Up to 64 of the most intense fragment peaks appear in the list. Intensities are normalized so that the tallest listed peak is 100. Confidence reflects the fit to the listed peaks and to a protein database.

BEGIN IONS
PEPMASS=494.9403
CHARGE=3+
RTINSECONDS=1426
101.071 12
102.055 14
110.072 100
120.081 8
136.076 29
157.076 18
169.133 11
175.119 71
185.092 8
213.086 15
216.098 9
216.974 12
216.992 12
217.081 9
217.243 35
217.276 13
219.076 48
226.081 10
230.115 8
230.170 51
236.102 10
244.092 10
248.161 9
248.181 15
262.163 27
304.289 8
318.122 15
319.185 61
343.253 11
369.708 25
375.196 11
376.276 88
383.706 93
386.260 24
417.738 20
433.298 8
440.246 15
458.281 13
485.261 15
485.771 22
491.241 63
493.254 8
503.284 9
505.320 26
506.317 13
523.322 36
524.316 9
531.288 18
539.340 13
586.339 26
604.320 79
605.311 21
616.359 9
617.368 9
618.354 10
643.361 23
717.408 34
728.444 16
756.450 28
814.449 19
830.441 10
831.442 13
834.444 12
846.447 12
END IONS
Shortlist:
  (+229.16)-VGHNEIIGVC(+57.02)R 99%
Elemental formula: C60[13C]4H108N19[15N]O18S; Share of listed intensity explained: 49%; Backbone bonds with an ion: 7 of 10; Protein: Synaptotagmin-6 (Syt6, Q62746); Position in protein: 457-467; Protein's organism: Rattus norvegicus; Neutral mass: 1481.799 Da
Fragment ions:
102.055  immonium E
110.072  immonium H
175.119  y1
216.098  NE-CO internal
226.081  NE-H2O internal
230.170  cleaved tag
244.092  NE internal
262.163  b3++
318.122  y2-NH3
319.185  b4++
375.196  b5-NH3++
383.706  b5++
386.260  b2
440.246  b6++
491.241  y4
523.322  b3
604.320  y5
717.408  y6
846.447  y7

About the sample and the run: The sample is from Rattus norvegicus. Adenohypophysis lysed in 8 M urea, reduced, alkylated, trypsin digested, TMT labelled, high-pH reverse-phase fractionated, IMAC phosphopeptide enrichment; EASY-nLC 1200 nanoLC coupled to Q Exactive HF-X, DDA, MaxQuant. Conditions of this sample: material: adenohypophysis; multiplexed conditions: negative control and GnRH (gonadorelin) treated. The proteins were cleaved with trypsin. Ions fragmented via HCD.